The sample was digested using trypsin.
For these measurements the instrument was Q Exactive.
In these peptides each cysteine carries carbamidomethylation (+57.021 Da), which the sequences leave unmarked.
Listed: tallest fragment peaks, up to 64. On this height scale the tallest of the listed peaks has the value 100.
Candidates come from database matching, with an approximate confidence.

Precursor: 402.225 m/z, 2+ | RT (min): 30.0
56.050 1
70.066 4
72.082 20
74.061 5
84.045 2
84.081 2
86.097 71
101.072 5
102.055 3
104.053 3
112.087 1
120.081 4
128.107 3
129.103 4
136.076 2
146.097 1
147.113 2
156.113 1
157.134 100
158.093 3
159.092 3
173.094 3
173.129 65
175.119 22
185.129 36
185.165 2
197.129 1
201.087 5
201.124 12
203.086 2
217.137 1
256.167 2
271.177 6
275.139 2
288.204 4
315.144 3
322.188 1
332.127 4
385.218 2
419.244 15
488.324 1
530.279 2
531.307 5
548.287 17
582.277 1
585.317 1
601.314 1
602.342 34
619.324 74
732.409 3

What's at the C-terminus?
R = arginine.

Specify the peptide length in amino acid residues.
A total of 7 residues.

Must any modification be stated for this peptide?
Modifications to report: none.

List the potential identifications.
ALAEMLR (prob. 0.99)

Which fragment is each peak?
84.045 is imm(E-H2O) | 86.097 is imm(L/I) | 102.055 is imm(E) | 104.053 is imm(M) | 112.087 is imm(R-NH3) | 157.134 is a2+ | 158.093 is y1-NH3+ | 173.094 is internal AE-CO | 175.119 is y1+ | 185.129 is b2+ | 201.087 is internal AE | 256.167 is b3+ | 271.177 is y2-NH3+ | 288.204 is y2+ | 332.127 is internal AEM | 419.244 is y3+ | 530.279 is y4-H2O+ | 548.287 is y4+ | 601.314 is y5-H2O+ | 619.324 is y5+ | 732.409 is y6+